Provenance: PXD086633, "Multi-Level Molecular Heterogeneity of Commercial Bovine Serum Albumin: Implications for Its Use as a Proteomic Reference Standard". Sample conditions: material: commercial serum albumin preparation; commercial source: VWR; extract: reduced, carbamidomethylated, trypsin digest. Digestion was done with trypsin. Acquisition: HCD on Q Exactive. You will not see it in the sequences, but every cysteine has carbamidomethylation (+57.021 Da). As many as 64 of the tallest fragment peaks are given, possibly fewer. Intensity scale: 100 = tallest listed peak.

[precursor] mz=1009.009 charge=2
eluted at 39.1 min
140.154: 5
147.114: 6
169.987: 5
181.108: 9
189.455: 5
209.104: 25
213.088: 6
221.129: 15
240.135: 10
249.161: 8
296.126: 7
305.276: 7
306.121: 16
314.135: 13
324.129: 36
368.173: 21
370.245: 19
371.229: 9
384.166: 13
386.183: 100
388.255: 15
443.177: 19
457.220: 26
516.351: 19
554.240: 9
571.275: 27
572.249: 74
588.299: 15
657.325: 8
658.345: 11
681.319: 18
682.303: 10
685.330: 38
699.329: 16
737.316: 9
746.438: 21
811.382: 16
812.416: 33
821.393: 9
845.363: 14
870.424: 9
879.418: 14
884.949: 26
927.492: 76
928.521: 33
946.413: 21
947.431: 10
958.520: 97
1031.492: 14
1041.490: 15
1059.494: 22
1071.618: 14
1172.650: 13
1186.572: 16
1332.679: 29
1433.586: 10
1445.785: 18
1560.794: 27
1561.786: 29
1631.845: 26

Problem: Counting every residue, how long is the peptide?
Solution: 17 amino acid residues.

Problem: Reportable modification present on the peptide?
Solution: Negative.

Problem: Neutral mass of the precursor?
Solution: Mass (neutral) 2016.003 Da, computed as (m/z − 1.00728) × 2.

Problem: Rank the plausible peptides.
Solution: TFHADICTLPDTEKQIK
Confidence: 99%
Could also be: none found

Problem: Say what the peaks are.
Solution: 147.114 = y1 +K, 388.255 = y3 +QI, 516.351 = y4 +K, 746.438 = y6 +TE, 958.520 = y8 +PD, 1071.618 = y9 +L, 1172.650 = y10 +T, 1332.679 = y11 +C, 1445.785 = y12 +I, 1560.794 = y13 +D, 1631.845 = y14 +A, 884.949 = y15^2 +H, 386.183 = b3 +TFH, 457.220 = b4 +A, 572.249 = b5 +D, 685.330 = b6 +I, 845.363 = b7 +C, 946.413 = b8 +T, 1059.494 = b9 +L, 879.418 = b15^2, 370.245 = y3-18, 371.229 = y3-17, 368.173 = b3-18, 554.240 = b5-18, 1041.490 = b9-18, 221.129 = a2, 1031.492 = a9, 181.108 = internal-HA-28, 209.104 = internal-HA, 213.088 = internal-PD, 296.126 = internal-PDT-18, 314.135 = internal-PDT, 324.129 = internal-HAD, 443.177 = internal-PDTE, 571.275 = internal-PDTEK, 699.329 = internal-PDTEKQ, 1561.786 = y13 isotope

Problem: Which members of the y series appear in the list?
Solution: y1, y3, y4, y6, y8, y9, y10, y11, y12, y13, y14 and y15.

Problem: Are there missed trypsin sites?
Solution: Total missed: 1 (after K14).

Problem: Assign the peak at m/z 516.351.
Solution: m/z 516.351 represents y4, namely the last 4 residues (KQIK), charge 1+.

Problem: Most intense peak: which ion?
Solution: m/z 386.183 is labelled b3, which refers to the first 3 residues (TFH), charge 1+.